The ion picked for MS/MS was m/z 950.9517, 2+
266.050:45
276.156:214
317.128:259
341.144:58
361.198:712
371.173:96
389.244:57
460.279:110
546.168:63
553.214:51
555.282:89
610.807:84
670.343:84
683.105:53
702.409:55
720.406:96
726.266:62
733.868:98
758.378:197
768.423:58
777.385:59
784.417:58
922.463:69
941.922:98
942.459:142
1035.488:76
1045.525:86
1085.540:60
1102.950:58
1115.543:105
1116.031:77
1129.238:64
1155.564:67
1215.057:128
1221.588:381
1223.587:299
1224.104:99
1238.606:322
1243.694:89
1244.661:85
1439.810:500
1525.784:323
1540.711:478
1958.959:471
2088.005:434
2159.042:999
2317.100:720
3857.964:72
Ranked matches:
- EMDGMIIVWGHRDWR (confidence 60%)
Fragment assignments: 361.20 is y2, 1540.71 is b13, 1525.78 is y12, 546.17 is b5-H2O

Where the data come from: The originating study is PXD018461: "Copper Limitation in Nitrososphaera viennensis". organism=Nitrososphaera viennensis EN76. Conditions of this sample: strain: EN76; material: cells; treatment: copper limitation (TETA chelator); time: 13 days; extract: TRIzol protein extract. Protein cleavage by trypsin. Measured on Q Exactive Plus. Note that fragments of known charge are reported as if singly charged.